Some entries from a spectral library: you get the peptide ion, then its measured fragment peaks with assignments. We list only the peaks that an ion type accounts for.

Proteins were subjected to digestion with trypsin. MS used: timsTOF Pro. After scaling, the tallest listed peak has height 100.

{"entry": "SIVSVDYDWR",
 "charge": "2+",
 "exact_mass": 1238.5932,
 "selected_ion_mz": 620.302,
 "mz": [1039.482, 1021.464, 940.414, 923.394, 922.399, 853.380, 754.313, 639.286, 493.194, 476.223, 459.193, 401.199, 394.122, 369.209, 361.197, 344.169, 302.132, 300.190],
 "abundance": [59.13, 1.15, 100.00, 4.02, 2.37, 29.32, 38.26, 33.96, 2.32, 2.15, 1.46, 5.46, 4.89, 4.37, 36.89, 4.72, 2.32, 2.37],
 "ion": ["y8", "y8-H2O", "y7", "y7-NH3", "y7-H2O", "y6", "y5", "y4", "internal VDYD", "y3", "y3-NH3", "internal VSVD", "internal DYD", "b4-H2O", "y2", "y2-NH3", "internal SVD", "b3"]}
Confidence: near certain, 99%

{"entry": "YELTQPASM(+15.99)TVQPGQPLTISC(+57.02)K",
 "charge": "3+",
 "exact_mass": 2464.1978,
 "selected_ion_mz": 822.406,
 "mz": [1830.899, 1812.881, 1365.629, 1237.586, 1228.630, 1138.499, 1120.499, 1100.573, 1003.521, 971.479, 890.420, 818.441, 803.394, 721.393, 635.302, 617.290, 608.303, 605.814, 507.243, 504.213, 489.236, 394.171, 293.109, 283.139],
 "abundance": [17.54, 5.52, 3.49, 2.55, 13.20, 2.24, 10.67, 100.00, 4.82, 2.01, 2.01, 58.30, 2.29, 2.36, 23.28, 13.04, 1.94, 10.69, 9.49, 7.65, 7.18, 15.52, 7.37, 7.15],
 "ion": ["y17", "y17-H2O", "b12", "b11", "y11", "b10", "b10-H2O", "y10", "y9", "y18-NH3++", "b8", "y7", "b7", "y6", "b5", "b5-H2O", "y5", "y11-H2O++", "b4", "internal PASM(+15.99)T", "b4-H2O", "y3", "b2", "internal QPG"]}
Confidence: near certain, 99%

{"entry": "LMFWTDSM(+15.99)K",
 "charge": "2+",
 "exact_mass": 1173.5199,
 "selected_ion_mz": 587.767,
 "mz": [997.441, 930.401, 866.404, 783.331, 719.334, 597.253, 533.257, 496.207, 381.179, 317.182, 245.130, 217.136],
 "abundance": [65.53, 79.20, 92.58, 87.30, 91.16, 67.48, 100.00, 11.24, 25.83, 61.23, 13.39, 27.98],
 "ion": ["y8-CH4SO", "y7", "y7-CH4SO", "y6", "y6-CH4SO", "y5", "y5-CH4SO", "y4", "y3", "y3-CH4SO", "b2", "a2"]}
Confidence: near certain, 99%

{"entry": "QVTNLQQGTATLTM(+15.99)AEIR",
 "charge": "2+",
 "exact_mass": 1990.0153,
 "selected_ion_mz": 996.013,
 "mz": [1991.019, 1763.885, 1435.717, 1307.656, 1180.594, 1179.599, 1122.587, 1115.608, 1021.543, 988.002, 987.504, 987.012, 869.443, 849.444, 812.424, 795.402, 736.365, 684.366, 635.315, 556.305, 539.280, 528.311, 488.284, 426.194, 425.217, 417.249],
 "abundance": [100.00, 7.39, 3.90, 4.45, 3.49, 3.35, 1.22, 1.72, 1.51, 12.54, 8.14, 2.23, 2.08, 1.99, 5.96, 1.92, 5.56, 4.75, 2.62, 2.19, 3.95, 1.98, 2.06, 1.58, 1.33, 1.17],
 "ion": ["prec", "y16", "y13", "y12", "y11 iso1", "y11", "y10", "y11-CH4SO", "y9", "prec-NH3++ iso1", "prec-NH3++", "prec-H2O++", "b8", "y7", "b7", "b7-NH3", "y6", "b6", "y5", "b5", "b5-NH3", "a5", "y4", "b4-NH3", "b4-H2O", "y3"]}
Confidence: near certain, 99%